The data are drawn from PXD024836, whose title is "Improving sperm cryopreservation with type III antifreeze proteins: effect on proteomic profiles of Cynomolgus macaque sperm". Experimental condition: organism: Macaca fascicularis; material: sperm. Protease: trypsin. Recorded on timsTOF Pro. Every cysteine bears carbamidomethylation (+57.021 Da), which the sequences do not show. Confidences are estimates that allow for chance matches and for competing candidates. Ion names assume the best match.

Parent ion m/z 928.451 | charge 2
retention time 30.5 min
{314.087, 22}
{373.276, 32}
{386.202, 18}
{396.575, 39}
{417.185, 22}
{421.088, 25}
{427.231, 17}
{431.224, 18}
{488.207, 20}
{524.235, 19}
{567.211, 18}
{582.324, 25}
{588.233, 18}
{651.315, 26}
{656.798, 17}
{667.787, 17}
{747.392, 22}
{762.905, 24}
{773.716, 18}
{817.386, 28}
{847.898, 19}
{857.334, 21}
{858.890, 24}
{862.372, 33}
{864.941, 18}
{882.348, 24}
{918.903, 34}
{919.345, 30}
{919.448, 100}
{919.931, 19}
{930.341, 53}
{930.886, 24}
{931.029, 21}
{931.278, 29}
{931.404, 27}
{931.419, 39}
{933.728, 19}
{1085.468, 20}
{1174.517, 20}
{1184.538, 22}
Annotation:
y3 373.276
y13 2+ 762.905
parent-H2O 2+ 919.448
parent-NH3 2+ 919.931
Likeliest peptide: ESDNQRPQEVQGDLLK
Probability correct: 0.35
Observed mass: 1854.887 Da